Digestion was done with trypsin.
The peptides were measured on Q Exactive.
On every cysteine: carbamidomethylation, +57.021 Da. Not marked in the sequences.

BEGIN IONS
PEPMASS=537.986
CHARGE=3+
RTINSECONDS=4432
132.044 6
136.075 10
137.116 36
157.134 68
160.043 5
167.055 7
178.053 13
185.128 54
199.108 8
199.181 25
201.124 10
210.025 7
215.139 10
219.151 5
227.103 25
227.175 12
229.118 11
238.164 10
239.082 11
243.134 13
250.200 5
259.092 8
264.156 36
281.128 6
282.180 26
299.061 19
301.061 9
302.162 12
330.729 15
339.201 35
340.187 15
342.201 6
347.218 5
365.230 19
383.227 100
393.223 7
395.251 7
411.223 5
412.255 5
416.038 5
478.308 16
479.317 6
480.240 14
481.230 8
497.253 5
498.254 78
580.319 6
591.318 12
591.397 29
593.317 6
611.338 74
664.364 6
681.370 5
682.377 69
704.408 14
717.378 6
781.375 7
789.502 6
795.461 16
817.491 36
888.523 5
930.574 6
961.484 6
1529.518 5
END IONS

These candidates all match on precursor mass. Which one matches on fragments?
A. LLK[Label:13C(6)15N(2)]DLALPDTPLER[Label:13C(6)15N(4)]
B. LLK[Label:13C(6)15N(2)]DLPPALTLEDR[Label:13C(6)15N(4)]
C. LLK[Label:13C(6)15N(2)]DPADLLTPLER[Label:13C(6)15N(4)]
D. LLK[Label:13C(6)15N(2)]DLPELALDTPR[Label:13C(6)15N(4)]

LLK[Label:13C(6)15N(2)]DLPELALDTPR[Label:13C(6)15N(4)], listed as D. Count the b and y ions that match: 4 for A, 4 for B, 3 for C and 12 for D.

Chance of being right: 99%
Assignments: 185.128 (y1); 282.180 (y2); 383.227 (y3); 498.254 (y4); 611.338 (y5); 682.377 (y6); 795.461 (y7); 227.175 (b2); 478.308 (b4); 591.397 (b5); 817.491 (b7); 930.574 (b8); 480.240 (y4-H2O); 481.230 (y4-NH3); 664.364 (y6-H2O); 199.181 (a2); 199.108 (internal TP); 201.124 (internal DL-CO); 215.139 (internal EL-CO); 227.103 (internal PE); 229.118 (internal DL); 243.134 (internal EL); 250.200 (internal LK[Label:13C(6)15N(2)]); 340.187 (internal LPE); 365.230 (internal LK[Label:13C(6)15N(2)]D); 411.223 (internal PELA)